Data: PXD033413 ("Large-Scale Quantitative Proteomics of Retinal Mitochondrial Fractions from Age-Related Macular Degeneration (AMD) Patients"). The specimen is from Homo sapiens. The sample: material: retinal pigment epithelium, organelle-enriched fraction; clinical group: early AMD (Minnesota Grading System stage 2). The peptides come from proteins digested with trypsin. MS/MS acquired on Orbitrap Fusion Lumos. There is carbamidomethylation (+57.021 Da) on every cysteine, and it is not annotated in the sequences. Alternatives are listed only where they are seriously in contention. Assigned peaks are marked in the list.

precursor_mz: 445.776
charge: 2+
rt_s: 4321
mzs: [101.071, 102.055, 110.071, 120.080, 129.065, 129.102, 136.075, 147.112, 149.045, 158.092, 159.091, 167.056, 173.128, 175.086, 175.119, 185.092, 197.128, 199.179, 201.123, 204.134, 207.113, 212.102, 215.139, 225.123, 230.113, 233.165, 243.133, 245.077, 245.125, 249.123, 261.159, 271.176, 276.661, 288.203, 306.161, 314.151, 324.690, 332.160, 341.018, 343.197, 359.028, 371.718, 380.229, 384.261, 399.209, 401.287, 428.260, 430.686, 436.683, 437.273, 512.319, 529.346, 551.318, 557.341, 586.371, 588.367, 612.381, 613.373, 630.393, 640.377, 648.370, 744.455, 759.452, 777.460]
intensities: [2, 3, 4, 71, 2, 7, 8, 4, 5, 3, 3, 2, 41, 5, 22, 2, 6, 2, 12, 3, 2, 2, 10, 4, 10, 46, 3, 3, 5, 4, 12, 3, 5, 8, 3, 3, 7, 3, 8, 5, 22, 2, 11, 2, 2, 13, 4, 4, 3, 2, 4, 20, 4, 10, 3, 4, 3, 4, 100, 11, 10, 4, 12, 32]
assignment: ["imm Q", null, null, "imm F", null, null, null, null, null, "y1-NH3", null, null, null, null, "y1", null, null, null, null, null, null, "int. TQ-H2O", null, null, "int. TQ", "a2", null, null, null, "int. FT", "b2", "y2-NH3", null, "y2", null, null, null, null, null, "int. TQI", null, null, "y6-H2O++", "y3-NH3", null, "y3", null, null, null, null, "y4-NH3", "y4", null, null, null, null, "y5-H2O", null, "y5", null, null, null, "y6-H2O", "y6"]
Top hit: LFTQILR
Posterior probability: 0.99
Also possible: -
Modifications: none
Chemical formula: C42H71N11O10
Calculated mass: 889.5385 Da
Cleavages seen: 6 of 6
Species: Homo sapiens